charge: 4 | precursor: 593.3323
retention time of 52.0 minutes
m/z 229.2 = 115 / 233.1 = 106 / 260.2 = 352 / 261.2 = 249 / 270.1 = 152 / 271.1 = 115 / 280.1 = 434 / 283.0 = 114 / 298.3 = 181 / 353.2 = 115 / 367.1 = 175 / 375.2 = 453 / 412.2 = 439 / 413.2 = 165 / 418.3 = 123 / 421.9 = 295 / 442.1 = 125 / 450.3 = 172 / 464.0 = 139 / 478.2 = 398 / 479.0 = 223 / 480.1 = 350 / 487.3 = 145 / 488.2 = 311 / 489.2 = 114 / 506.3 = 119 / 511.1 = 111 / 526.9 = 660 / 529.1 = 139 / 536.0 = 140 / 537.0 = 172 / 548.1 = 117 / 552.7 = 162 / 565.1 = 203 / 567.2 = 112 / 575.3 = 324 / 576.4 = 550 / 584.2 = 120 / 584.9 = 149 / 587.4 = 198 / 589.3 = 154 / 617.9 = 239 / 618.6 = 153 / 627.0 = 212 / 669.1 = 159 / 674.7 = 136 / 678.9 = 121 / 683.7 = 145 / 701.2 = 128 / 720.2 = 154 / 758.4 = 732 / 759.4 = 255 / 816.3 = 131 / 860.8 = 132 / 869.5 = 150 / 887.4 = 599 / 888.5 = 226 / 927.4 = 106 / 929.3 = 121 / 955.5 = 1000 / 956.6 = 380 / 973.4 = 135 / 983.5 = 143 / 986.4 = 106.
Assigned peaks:
- 260.2: y2
- 375.2: y3
- 487.3: b9^2
- 488.2: y4
- 489.2: y4 M+1
- 576.4: b11-H2O^2
- 587.4: y5
- 589.3: b5
- 758.4: y7
- 759.4: y7 M+1
- 869.5: y8-H2O
- 887.4: y8
- 888.5: y8 M+1
- 955.5: b9-H2O
- 956.6: b9-H2O M+1
- 986.4: y9
Top candidate: RGVEFLTGLPVTNVEGNVIDLK
Reliability: very high
Runners-up: nothing close
Molecular formula: C106H176N28O33 | Matched intensity: 39% | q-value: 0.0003 | Source protein: NADH dehydrogenase-like protein YjlD (yjlD, P80861) | Position in protein: 221-242 | Organism: Bacillus subtilis | Neutral mass: 2369.300 Da

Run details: The biological source of the sample is Bacillus subtilis subsp. subtilis NCIB 3610 = ATCC 6051 = DSM 10. Experimental condition: strain: NCIB 3610; material: pellicle biofilm cells; time: 28 h. The proteins underwent trypsin digestion. Peptide fragmentation: HCD. Low-resolution MS/MS; allow 0.5 m/z on fragment masses.